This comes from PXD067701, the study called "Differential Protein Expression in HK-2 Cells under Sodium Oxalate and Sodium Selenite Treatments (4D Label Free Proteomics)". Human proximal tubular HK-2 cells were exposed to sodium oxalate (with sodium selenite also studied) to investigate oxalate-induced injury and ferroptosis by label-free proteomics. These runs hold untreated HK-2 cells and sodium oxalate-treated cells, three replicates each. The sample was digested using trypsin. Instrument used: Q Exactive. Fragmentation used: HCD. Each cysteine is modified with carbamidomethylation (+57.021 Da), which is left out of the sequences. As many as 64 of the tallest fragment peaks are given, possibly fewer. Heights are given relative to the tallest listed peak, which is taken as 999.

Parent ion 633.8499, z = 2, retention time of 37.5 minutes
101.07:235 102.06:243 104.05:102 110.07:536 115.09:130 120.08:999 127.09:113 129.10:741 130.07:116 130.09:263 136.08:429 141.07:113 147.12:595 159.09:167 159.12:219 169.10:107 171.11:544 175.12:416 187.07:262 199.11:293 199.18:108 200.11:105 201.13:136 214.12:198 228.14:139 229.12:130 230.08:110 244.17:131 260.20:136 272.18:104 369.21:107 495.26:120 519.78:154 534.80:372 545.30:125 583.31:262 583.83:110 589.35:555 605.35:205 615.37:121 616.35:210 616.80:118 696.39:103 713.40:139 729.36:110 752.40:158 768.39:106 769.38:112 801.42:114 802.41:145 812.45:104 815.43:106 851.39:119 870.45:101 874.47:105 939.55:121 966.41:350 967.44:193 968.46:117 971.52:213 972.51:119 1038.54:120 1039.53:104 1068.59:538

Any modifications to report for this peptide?
No modification to report.

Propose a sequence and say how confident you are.
* TPPPTTPEWIK (prob. 99%)

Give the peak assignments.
{"102.06": "imm(E)", "129.10": "y1-H2O", "130.09": "y1-NH3", "147.12": "y1", "159.09": "imm(W)", "171.11": "a2", "199.11": "b2", "260.20": "y2", "534.80": "y9(2+)", "874.47": "y7", "971.52": "y8", "1068.59": "y9"}

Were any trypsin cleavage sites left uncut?
Count: 0.